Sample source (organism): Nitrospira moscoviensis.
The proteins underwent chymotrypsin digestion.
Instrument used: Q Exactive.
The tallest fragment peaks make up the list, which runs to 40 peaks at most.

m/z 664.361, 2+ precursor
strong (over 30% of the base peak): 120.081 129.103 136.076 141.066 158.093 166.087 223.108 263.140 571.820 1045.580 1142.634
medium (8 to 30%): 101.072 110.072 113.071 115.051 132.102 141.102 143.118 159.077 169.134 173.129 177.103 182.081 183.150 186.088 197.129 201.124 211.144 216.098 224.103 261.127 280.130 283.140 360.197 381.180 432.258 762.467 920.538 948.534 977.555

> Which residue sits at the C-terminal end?
Phenylalanine (F).

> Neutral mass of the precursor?
1326.707 Da, the result of (m/z minus 1.00728) times 2.

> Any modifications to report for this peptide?
No, none to report.

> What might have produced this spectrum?
NAPPIRGIGATGGF
Posterior probability: 0.98

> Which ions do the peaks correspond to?
internal-GG	115.051
imm. F	120.081
internal-TG-H2O	141.066
a2	158.093
internal-TG	159.077
y1	166.087
internal-PI-CO	183.150
b2	186.088
internal-PI	211.144
internal-TGG	216.098
y2	223.108
y3	280.130
b3	283.140
y4	381.180
y12^2+	571.820
y10	948.534
y11	1045.580
y12	1142.634